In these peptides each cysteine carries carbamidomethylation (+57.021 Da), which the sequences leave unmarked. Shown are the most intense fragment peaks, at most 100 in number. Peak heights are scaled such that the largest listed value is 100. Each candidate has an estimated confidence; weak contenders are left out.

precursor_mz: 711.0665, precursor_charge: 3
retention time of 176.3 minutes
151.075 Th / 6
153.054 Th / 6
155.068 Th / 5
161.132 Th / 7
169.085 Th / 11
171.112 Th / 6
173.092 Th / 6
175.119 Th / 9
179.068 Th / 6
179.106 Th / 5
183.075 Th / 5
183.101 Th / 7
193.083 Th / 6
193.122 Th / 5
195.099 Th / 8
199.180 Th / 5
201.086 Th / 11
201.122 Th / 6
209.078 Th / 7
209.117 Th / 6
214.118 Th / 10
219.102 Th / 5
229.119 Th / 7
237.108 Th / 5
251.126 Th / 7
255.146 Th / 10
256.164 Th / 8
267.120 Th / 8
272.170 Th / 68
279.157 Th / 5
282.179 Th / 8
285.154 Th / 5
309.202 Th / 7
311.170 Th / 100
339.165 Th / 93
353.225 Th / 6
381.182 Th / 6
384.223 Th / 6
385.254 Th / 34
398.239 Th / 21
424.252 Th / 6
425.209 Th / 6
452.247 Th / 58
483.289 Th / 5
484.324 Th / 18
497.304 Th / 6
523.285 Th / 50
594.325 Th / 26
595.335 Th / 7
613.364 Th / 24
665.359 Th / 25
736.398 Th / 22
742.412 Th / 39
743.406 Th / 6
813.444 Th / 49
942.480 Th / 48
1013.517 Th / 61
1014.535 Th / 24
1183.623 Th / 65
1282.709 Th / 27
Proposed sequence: [Gln->pyro-Glu]-QAGVLAAAALVGLAEAEEVLPR (confidence 99%)
Formula: C95H159N25O30 | Intensity explained: 80% | Cleavages seen: 18 of 21 | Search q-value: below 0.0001 | Neutral mass: 2130.178 Da
Fragment ions:
- 171.11: internal GL
- 173.09: internal AE-28
- 175.12: y1
- 183.08: b2
- 201.09: internal AE
- 201.12: internal EV-28
- 214.12: internal AAA
- 229.12: internal EV
- 255.15: y2-17
- 256.16: internal LAA
- 272.17: y2
- 285.15: internal AAAA
- 311.17: a4
- 339.17: b4
- 385.25: y3
- 424.25: a5
- 452.25: b5
- 484.32: y4
- 523.29: b6
- 594.33: b7
- 613.36: y5
- 665.36: b8
- 736.40: b9
- 742.41: y6
- 813.44: y7
- 942.48: y8
- 1013.52: y9
- 1183.62: y11
- 1282.71: y12

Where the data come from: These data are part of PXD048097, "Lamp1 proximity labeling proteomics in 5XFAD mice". The sample material stems from Mus musculus. Sample conditions: treatment: proximity labeling with Lamp1 bait. The protease here was trypsin. Fragmentation: HCD; instrument: Q Exactive.